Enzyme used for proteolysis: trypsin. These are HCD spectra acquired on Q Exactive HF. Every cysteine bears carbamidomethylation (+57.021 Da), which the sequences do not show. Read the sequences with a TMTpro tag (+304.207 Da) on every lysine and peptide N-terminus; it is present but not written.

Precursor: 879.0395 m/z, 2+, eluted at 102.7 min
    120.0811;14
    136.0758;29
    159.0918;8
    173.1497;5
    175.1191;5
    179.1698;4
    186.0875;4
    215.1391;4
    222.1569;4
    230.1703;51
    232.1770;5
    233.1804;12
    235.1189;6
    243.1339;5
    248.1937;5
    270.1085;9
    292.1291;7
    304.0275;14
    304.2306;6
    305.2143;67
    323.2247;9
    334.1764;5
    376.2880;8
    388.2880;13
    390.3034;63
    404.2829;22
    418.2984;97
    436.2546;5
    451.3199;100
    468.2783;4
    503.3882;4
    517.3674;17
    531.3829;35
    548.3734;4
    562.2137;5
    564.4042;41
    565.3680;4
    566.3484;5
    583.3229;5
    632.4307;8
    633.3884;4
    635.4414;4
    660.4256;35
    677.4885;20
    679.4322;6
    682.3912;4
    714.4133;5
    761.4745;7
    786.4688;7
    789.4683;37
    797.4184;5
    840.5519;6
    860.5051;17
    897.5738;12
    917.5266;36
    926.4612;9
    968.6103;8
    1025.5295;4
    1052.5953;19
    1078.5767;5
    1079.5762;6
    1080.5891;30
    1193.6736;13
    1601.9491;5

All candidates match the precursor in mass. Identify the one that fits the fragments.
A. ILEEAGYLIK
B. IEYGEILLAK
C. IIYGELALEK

Which one? A, ILEEAGYLIK. Matched b and y ions per candidate: 14 for A, 3 for B and 3 for C.

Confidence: 99%
Fragment matches: {"imm(Y)": 136.0758, "internal LE-CO": 215.1391, "internal LE": 243.1339, "internal AGY": 292.1291, "intact tag": 305.2143, "internal GYL": 334.1764, "a1": 390.3034, "b1": 418.2984, "y1": 451.3199, "a2": 503.3882, "b2": 531.3829, "y2": 564.4042, "a3": 632.4307, "b3": 660.4256, "y3": 677.4885, "a4": 761.4745, "b4": 789.4683, "y4": 840.5519, "b5": 860.5051, "y5": 897.5738, "b6": 917.5266, "y6": 968.6103, "a7": 1052.5953, "b7": 1080.5891, "b8": 1193.6736}